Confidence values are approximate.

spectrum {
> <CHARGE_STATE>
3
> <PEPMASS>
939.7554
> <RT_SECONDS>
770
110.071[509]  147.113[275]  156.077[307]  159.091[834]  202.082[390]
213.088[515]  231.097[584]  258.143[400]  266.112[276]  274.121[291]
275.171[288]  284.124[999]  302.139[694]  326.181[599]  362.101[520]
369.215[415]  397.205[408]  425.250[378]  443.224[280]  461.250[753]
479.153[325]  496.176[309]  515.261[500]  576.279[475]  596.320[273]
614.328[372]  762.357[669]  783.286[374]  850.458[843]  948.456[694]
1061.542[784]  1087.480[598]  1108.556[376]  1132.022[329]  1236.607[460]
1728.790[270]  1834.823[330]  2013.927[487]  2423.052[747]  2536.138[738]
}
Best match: SNGGTNLC(+57.02)AVDDSNDHVLSVWDWQK - highly likely
Modifications: carbamidomethylation on C8; Precursor error: -0.6 ppm; Cleavages seen: 11 of 24; Observed mass: 2816.244 Da; Order not fixed by the main ion series: S1-N2, G3-L7, A9-D11, D12-V17, S19-V20
Assigned peaks:
110.071	imm(H)
147.113	y1+
159.091	imm(W)
202.082	b2+
258.143	y2-NH3+
275.171	y2+
461.250	y3+
576.279	y4+
762.357	y5+
948.456	y7+
1061.542	y8+
1087.480	y18++
1728.790	y14+
2013.927	y17+

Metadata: The enzyme used for digestion was trypsin. Which instrument? Orbitrap Fusion Lumos.